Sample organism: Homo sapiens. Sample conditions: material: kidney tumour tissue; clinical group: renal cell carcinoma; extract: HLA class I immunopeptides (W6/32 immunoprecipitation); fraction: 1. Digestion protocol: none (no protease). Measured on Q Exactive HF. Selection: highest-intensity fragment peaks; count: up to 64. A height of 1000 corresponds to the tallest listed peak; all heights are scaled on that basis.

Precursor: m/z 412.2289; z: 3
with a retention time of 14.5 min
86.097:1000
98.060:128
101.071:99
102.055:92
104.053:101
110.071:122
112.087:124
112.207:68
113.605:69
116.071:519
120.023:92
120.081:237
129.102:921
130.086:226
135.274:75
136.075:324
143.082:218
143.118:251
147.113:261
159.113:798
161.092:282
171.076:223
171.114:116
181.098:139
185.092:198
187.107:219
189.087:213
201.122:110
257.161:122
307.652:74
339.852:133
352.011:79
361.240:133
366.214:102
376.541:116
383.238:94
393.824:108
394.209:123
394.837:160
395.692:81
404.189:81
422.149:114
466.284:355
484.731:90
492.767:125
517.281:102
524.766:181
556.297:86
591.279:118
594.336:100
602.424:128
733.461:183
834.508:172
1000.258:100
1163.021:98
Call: STDPTMIKTLK (99%)
Formula: C53H95N13O18S
Monoisotopic mass: 1233.6639 Da
Bond coverage: 7 of 10
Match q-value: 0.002
Observed mass: 1233.665 Da
Stretches of unproven order: S1-T2, I7-K8, T9-L10
Peak annotations: 86.097 immonium L/I | 104.053 immonium M | 129.102 y1-H2O | 130.086 y1-NH3 | 147.113 y1 | 161.092 a2 | 171.076 b2-H2O | 189.087 b2 | 361.240 y3 | 466.284 y8^2+ | 602.424 y5 | 733.461 y6 | 834.508 y7